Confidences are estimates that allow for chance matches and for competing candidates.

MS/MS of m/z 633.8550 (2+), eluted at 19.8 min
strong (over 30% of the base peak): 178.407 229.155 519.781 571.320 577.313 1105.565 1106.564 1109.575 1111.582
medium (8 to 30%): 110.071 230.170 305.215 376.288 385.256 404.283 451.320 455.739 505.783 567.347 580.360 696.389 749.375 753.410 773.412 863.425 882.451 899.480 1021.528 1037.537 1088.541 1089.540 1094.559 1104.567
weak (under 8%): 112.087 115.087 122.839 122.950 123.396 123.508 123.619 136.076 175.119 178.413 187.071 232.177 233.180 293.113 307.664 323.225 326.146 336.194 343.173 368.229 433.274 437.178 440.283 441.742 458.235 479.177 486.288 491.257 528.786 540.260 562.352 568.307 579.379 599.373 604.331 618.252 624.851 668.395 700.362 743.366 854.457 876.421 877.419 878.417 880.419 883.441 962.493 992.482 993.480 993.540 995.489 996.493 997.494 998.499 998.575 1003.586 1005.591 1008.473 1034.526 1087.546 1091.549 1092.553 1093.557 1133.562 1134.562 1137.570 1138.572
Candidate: (+304.21)-VYEGERPL (99%)
Elemental formula: C51[13C]7H92N12[15N]2O17 | Calculated monoisotopic mass: 1265.6940 Da | Intensity explained: 29% | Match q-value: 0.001 | Source protein: Endoplasmic reticulum chaperone BiP (HSPA5, P11021) | Organism: Homo sapiens | Precursor neutral mass: 1265.695 Da | Cleavage: one end was not made by the enzyme
Peak labels: 112.087: immonium R-NH3, 136.076: immonium Y, 229.155: y2, 305.215: intact tag, 343.173: int(GER), 368.229: y3-NH3, 376.288: a1, 385.256: y3, 404.283: b1, 479.177: int(YEGE), 519.781: b6++, 567.347: b2, 568.307: b7++, 571.320: y5, 624.851: precursor-H2O++, 668.395: a3, 696.389: b3, 700.362: y6, 753.410: b4, 854.457: a5, 863.425: y7, 882.451: b5, 1021.528: b6-NH3

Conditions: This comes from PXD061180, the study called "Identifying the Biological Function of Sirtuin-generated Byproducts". The material is from Homo sapiens. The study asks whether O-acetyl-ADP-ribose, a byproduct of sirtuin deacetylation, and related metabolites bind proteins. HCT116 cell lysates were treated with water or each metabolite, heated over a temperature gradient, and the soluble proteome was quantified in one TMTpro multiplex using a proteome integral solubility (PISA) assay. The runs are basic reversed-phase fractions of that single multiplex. The sample: strain: HCT116; material: cell lysate; extract: soluble fraction after 48-58 °C heat gradient; multiplexed treatments: water control, O-acetyl-ADP-ribose, ADP-ribose, nicotinamide, NAD, AMP (1 mM each). Cleaved with trypsin. These are HCD spectra acquired on Orbitrap Fusion Lumos.